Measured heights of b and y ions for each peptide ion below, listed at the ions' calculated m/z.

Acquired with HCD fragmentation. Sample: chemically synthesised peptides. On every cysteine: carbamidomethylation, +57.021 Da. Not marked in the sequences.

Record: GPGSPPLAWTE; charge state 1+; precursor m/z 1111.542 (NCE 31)
[299.1350]=2 <b4>
[396.1878]=4 <b5>
[606.3246]=14 <b7>
[677.3617]=24 <b8>
[716.3614]=7 <y6>
[813.4141]=100 <y7>
[863.4410]=14 <b9>
[900.4462]=2 <y8>
[964.4887]=5 <b10>

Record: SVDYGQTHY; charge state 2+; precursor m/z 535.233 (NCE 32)
[182.0812]=10 <y1>
[187.1077]=42 <b2>
[302.1347]=28 <b3>
[319.1401]=51 <y2>
[420.1878]=28 <y3>
[605.2678]=45 <y5>
[768.3311]=35 <y6>
[883.3581]=100 <y7>

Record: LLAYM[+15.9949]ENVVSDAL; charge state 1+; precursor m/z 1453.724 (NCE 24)
[504.2664]=1 <y5>
[608.3112]=7 <b5>
[717.3777]=3 <y7>
[737.3538]=12 <b6>
[846.4203]=6 <y8>
[851.3968]=15 <b7>
[950.4652]=89 <b8>
[993.4557]=8 <y9>
[1049.5336]=100 <b9>
[1136.5657]=19 <b10>
[1156.5190]=9 <y10>
[1227.5562]=8 <y11>
[1251.5925]=41 <b11>
[1322.6296]=50 <b12>

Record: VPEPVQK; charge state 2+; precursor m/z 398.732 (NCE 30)
[147.1128]=6 <y1>
[197.1284]=7 <b2>
[236.1499]=2 <y4^2+>
[275.1714]=8 <y2>
[326.1711]=3 <b3>
[349.1976]=100 <y6^2+>
[374.2398]=2 <y3>
[423.2238]=6 <b4>
[471.2926]=69 <y4>
[600.3351]=11 <y5>
[697.3879]=31 <y6>